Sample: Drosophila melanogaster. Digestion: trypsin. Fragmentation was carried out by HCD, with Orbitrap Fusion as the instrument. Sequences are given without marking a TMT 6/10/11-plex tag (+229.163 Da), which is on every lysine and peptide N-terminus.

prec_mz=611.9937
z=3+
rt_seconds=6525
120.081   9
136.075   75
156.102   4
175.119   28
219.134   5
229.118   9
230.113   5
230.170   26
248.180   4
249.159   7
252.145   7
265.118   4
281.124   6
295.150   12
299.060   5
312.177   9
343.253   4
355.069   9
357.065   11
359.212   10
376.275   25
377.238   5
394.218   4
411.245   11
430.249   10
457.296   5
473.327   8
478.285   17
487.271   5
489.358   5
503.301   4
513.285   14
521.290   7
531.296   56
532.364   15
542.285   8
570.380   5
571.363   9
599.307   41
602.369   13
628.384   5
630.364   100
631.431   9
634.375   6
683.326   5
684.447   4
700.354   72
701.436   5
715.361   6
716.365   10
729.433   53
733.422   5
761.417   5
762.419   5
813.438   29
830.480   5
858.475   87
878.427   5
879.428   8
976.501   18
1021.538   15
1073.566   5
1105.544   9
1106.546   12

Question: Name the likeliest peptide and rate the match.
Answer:
- EATVVEYLTGMVHR, probability 99%

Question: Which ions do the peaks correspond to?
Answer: 175.119 = y1; 312.177 = y2; 411.245 = y3; 542.285 = y4; 599.307 = y5; 700.354 = y6; 813.438 = y7; 976.501 = y8; 1105.544 = y9; 359.212 = b1; 430.249 = b2; 531.296 = b3; 630.364 = b4; 729.433 = b5; 858.475 = b6; 1021.538 = b7; 295.150 = y2-NH3; 394.218 = y3-NH3; 683.326 = y6-NH3; 513.285 = b3-H2O; 503.301 = a3; 602.369 = a4; 701.436 = a5; 830.480 = a6; 229.118 = VE internal; 136.075 = Imm-Y; 230.170 = intact tag

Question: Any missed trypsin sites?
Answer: There are none.